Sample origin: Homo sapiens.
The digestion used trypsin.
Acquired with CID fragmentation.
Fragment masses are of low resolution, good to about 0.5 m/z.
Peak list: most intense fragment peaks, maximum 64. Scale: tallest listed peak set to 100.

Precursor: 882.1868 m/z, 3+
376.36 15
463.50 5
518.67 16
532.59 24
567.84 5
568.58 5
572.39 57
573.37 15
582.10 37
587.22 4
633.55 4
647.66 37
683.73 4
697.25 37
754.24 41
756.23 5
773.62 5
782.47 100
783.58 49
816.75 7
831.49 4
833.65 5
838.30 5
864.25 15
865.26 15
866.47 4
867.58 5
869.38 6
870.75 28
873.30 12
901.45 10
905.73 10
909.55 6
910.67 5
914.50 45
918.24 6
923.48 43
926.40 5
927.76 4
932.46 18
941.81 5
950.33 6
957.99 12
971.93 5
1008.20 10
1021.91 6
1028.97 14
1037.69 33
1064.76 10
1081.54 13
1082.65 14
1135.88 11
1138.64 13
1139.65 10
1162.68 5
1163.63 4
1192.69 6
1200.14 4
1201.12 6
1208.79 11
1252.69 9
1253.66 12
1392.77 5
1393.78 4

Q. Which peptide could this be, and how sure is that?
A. (tmt)-LLHYLGHVMVNGPTTPIPVK(tmt) (99%)

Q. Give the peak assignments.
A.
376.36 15 y1
463.50 5 ?
518.67 16 ?
532.59 24 ?
567.84 5 ?
568.58 5 ?
572.39 57 y3
573.37 15 y3+i
582.10 37 b8^2
587.22 4 ?
633.55 4 ?
647.66 37 b9^2
683.73 4 ?
697.25 37 b10^2
754.24 41 b11^2
756.23 5 ?
773.62 5 ?
782.47 100 y5
783.58 49 y5+i
816.75 7 ?
831.49 4 ?
833.65 5 ?
838.30 5 ?
864.25 15 ?
865.26 15 ?
866.47 4 ?
867.58 5 ?
869.38 6 b5
870.75 28 ?
873.30 12 ?
901.45 10 ?
905.73 10 ?
909.55 6 ?
910.67 5 ?
914.50 45 ?
918.24 6 ?
923.48 43 b15-H2O^2 or b15-NH3^2
926.40 5 b6
927.76 4 ?
932.46 18 b15^2
941.81 5 ?
950.33 6 ?
957.99 12 ?
971.93 5 ?
1008.20 10 ?
1021.91 6 ?
1028.97 14 ?
1037.69 33 ?
1064.76 10 ?
1081.54 13 y8
1082.65 14 ?
1135.88 11 ?
1138.64 13 y9
1139.65 10 y9+i
1162.68 5 b8
1163.63 4 b8+i
1192.69 6 ?
1200.14 4 ?
1201.12 6 ?
1208.79 11 ?
1252.69 9 y10
1253.66 12 ?
1392.77 5 b10
1393.78 4 b10+i